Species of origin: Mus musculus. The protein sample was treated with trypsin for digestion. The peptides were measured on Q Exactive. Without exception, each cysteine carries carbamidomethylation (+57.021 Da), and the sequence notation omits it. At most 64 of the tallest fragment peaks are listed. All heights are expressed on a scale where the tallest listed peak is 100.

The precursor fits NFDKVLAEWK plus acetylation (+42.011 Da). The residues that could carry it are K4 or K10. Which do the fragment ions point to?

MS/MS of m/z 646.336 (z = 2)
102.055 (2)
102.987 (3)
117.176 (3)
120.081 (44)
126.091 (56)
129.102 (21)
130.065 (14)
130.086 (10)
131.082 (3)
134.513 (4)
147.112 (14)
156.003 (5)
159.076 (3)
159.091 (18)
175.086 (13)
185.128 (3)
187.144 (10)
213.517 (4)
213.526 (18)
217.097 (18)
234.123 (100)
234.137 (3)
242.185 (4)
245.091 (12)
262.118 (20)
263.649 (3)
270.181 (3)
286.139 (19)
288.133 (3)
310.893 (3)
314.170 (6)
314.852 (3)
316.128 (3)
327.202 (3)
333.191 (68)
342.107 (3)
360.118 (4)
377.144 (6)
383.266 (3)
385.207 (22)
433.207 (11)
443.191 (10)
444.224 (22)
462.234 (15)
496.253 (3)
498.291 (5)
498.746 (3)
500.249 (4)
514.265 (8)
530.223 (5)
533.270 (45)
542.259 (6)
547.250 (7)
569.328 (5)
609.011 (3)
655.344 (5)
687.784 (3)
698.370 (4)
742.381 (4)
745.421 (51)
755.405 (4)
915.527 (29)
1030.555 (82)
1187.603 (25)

The site that agrees with y2 at 333.191, y4 at 533.270 and y6 at 745.421 is K4 and not K10. Modified at K4: NFDK(+42.01)VLAEWK.

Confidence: 99%
Ions assigned: 102.055 is imm E, 120.081 is imm F, 126.091 is imm K(ac)-NH3, 129.102 is y1-H2O, 130.086 is y1-NH3, 147.112 is y1, 159.091 is imm W, 185.128 is int. LA, 234.123 is a2, 242.185 is int. K(+42.01)V-CO, 245.091 is b2-NH3, 262.118 is b2, 270.181 is int. K(+42.01)V, 286.139 is int. DK(+42.01), 288.133 is int. EW-CO, 314.170 is int. LAE, 316.128 is int. EW, 333.191 is y2, 360.118 is b3-NH3, 377.144 is b3, 383.266 is int. K(+42.01)VL, 385.207 is int. DK(+42.01)V, 433.207 is int. FDK(+42.01), 444.224 is y3-H2O, 462.234 is y3, 498.291 is int. DK(+42.01)VL, 500.249 is int. LAEW, 530.223 is b4-NH3, 533.270 is y4, 547.250 is b4, 742.381 is b6-NH3, 745.421 is y6, 915.527 is y7, 1030.555 is y8